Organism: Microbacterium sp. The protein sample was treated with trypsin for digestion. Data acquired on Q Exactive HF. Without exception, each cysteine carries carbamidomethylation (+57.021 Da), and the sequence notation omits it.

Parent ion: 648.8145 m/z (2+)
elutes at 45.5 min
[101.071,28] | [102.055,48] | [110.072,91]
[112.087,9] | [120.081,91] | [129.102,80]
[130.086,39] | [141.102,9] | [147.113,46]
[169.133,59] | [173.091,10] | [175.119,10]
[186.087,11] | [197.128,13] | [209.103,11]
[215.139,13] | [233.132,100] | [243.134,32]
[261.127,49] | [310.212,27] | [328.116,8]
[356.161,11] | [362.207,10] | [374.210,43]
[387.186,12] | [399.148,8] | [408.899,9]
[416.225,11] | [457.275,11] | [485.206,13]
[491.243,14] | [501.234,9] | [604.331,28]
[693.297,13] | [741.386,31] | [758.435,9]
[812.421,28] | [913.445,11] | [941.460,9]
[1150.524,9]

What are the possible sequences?
#1 [-17.0265]-QMLEAHIESGAK - 99%

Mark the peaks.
{"imm. Q": 101.071, "imm. E": 102.055, "imm. H": 110.072, "y1-18": 129.102, "y1-17": 130.086, "y1": 147.113, "b3": 356.161, "y4": 362.207, "int IESG": 387.186, "b4": 485.206, "y5": 491.243, "y6": 604.331, "b6": 693.297, "y7": 741.386, "y8": 812.421, "y9": 941.460, "b11": 1150.524}

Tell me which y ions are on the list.
y1, y4, y5, y6, y7, y8 and y9.

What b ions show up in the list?
b3, b4, b6 and b11.

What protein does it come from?
Glucose-1-phosphate adenylyltransferase (glgC, A0ACD4BAA2, Microbacterium maritypicum), residues 136 to 147.

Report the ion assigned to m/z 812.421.
The peak at m/z 812.421 comes from y8, that is, the last 8 residues (AHIESGAK), charge 1+.